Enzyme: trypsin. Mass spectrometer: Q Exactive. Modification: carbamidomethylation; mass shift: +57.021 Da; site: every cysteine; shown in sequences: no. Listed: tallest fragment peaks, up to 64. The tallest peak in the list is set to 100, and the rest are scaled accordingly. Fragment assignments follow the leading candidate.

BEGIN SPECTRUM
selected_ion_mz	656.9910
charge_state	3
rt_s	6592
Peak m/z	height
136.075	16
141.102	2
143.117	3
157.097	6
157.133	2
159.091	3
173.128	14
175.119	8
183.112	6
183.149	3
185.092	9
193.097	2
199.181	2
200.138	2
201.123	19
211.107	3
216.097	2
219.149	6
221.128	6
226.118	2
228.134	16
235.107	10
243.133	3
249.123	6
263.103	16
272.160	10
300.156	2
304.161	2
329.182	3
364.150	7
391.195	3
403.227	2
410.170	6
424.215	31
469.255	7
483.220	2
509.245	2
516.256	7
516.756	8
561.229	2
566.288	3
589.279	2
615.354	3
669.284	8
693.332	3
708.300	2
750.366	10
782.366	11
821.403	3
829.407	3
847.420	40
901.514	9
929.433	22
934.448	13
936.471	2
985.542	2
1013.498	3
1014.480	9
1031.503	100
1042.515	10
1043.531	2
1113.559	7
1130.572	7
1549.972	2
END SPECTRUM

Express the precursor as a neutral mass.
Evaluating 3 × (m/z − 1.00728) gives 1967.951 Da.

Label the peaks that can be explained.
y1 175.119
y3 469.255
y6 750.366
y7 847.420
y7 2+ 424.215
y8 934.448
y9 1031.503
y9 2+ 516.256
y10 1130.572
b2 228.134
b3 329.182
y7-H2O 829.407
y9-H2O 1013.498
y9-NH3 1014.480
b2-NH3 211.107
a2 200.138
int(PS-CO) 157.097
int(PS) 185.092
int(NT) 216.097
int(TF-CO) 221.128
int(FD-CO) 235.107
int(TF) 249.123
int(FD) 263.103
int(TFD) 364.150
int(FDF) 410.170
y9 2+ M+1 516.756

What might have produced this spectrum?
#1 INTTFDFVPSPGSHFFR: 99%